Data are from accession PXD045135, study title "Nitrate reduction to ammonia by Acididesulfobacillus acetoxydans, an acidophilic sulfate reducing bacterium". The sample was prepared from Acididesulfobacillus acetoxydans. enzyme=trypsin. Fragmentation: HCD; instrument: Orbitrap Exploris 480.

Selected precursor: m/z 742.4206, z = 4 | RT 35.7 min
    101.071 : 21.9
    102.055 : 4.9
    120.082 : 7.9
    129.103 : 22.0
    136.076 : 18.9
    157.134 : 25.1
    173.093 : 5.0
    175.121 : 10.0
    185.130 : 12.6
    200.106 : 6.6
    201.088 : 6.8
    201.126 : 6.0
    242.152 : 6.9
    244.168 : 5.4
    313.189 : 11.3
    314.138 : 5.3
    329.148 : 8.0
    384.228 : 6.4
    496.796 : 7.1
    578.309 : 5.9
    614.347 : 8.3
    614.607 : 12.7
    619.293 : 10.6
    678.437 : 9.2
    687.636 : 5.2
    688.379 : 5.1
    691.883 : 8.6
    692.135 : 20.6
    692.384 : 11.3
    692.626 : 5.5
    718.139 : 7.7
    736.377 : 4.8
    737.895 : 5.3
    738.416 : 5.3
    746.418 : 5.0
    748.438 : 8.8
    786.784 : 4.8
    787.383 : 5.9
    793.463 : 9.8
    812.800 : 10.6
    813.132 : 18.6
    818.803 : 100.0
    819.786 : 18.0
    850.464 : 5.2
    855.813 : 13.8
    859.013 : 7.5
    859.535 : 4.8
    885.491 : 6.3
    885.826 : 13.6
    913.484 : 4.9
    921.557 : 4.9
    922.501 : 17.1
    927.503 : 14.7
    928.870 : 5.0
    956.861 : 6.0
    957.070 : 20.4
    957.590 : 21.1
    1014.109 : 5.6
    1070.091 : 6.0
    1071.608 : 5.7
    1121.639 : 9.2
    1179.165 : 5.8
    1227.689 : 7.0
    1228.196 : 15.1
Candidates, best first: {"ALQAEPDTNNPVLKQILEAKDYLVKR": "99%"}
Mods: none | Explained intensity: 53% | Bond coverage: 14 of 25
Annotated peaks:
immonium Q	101.071
immonium E	102.055
immonium Y	136.076
a2	157.134
internal AE-CO	173.093
y1	175.121
b2	185.130
internal QA	200.106
internal AE	201.088
internal LQ	242.152
b3	313.189
internal PDT	314.138
internal QAE	329.148
b4	384.228
y8++	496.796
y5	678.437
b14-NH3++	737.895
y6	793.463
y21+++	818.803
y14++	859.013
y23+++	885.491
y23+++ isotope	885.826
y7	921.557
y16++	957.070
y17++	1014.109
y9	1121.639
y20++	1179.165
y21++	1227.689
y21++ isotope	1228.196